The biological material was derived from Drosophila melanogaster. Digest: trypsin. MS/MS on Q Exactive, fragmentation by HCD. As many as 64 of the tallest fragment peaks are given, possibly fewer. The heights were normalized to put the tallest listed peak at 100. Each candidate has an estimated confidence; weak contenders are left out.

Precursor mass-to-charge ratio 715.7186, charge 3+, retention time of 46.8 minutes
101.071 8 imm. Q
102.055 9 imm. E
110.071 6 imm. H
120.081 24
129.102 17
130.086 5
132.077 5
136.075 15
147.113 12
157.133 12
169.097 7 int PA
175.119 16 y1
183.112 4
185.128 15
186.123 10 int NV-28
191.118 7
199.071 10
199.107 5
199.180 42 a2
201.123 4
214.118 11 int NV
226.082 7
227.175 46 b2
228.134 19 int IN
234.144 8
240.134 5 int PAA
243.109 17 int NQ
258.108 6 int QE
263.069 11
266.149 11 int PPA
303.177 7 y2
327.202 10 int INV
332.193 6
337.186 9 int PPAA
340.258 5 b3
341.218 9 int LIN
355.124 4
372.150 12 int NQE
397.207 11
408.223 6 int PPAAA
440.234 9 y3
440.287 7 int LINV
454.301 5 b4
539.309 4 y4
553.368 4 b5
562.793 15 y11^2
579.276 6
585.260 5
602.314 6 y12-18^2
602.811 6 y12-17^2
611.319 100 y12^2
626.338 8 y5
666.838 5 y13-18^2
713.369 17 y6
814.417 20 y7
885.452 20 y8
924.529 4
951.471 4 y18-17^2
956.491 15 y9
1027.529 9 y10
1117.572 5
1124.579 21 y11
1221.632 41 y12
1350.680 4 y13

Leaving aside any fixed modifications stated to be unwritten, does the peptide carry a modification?
Negative.

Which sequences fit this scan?
1. ILINVNQEPPAAATSSVHQR | very strong, 99%

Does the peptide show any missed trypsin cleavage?
No missed cleavages.

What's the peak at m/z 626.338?
The peak at m/z 626.338 is y5: the last 5 residues (SVHQR), charge 1+.

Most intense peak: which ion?
m/z: 611.319 | Ion: y12^2 | Description: the last 12 residues (PPAAATSSVHQR), charge 2+